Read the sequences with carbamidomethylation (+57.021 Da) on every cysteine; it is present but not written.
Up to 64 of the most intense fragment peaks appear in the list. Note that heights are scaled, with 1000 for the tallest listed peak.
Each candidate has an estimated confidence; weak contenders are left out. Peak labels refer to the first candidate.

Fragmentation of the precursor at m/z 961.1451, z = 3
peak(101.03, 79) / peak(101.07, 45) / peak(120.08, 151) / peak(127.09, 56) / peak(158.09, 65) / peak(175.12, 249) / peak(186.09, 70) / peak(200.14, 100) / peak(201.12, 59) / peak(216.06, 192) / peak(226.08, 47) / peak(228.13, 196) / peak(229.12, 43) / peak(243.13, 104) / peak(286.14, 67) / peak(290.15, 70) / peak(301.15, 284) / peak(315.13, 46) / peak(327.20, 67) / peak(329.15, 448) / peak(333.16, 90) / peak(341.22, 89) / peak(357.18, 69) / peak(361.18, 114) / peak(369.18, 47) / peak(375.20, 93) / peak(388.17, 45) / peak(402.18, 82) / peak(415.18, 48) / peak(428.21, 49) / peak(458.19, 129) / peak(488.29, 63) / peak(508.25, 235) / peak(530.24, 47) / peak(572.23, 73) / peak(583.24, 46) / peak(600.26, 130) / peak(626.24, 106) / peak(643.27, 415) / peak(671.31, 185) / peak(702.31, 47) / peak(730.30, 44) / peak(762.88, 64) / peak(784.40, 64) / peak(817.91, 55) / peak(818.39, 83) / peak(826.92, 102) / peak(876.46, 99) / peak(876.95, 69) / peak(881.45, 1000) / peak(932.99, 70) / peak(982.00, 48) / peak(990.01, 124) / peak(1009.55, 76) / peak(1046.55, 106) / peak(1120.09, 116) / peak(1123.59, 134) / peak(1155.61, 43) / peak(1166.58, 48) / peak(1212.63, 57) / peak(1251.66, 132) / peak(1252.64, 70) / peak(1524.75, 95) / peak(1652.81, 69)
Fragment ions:
  175.12 y1
  290.15 y2
  361.18 y3
  508.25 y4
  671.31 y5
  784.40 y6
  881.45 y7
  1009.55 y8
  1123.59 y9
  1251.66 y10
  1524.75 y12
  762.88 y12++
  1652.81 y13
  826.92 y13++
  876.46 y14++
  932.99 y15++
  990.01 y16++
  1046.55 y17++
  1120.09 y18++
  1155.61 y19++
  1212.63 y20++
  101.03 b1
  216.06 b2
  329.15 b3
  458.19 b4
  572.23 b5
  643.27 b6
  158.09 y1-NH3
  817.91 y13-H2O++
  818.39 y13-NH3++
  626.24 b6-NH3
  301.15 a3
  186.09 NA internal
  200.14 LN-CO internal
  201.12 DL-CO internal
  228.13 LN internal
  229.12 DL internal
  243.13 LE internal
  315.13 ENA internal
  327.20 NLV internal
  333.16 NAF internal
  341.22 LNL internal
  357.18 LEN internal
  375.20 FLN internal
  388.17 VQC internal
  402.18 QCI internal
  428.21 LENA internal
  488.29 FLNL internal
  530.24 QCIQ internal
  101.07 immonium Q
  120.08 immonium F
Peptide call: [Carbamyl]-GDLENAFLNLVQCIQNKPLYFADR (highly likely)
Modified residues: carbamylation on the N-terminus; Monoisotopic mass: 2880.4229 Da; Error: -3.3 ppm; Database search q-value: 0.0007; Protein's organism: Homo sapiens; Precursor neutral mass: 2880.413 Da; Order taken from the database: C13-I14

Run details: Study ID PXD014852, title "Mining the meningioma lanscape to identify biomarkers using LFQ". The sample analysed here came from Homo sapiens. Snap-frozen tissue washed in PBS, lysed in 8 M urea with sonication, trypsin digested, C18 cleanup; 1 µg peptides on nano-LC Q Exactive, 240 min gradient, label-free DDA. Sample details: material: brain tumor tissue; clinical group: meningioma. Digest: trypsin. The peptide ions were fragmented by HCD; the mass spectrometer was Q Exactive.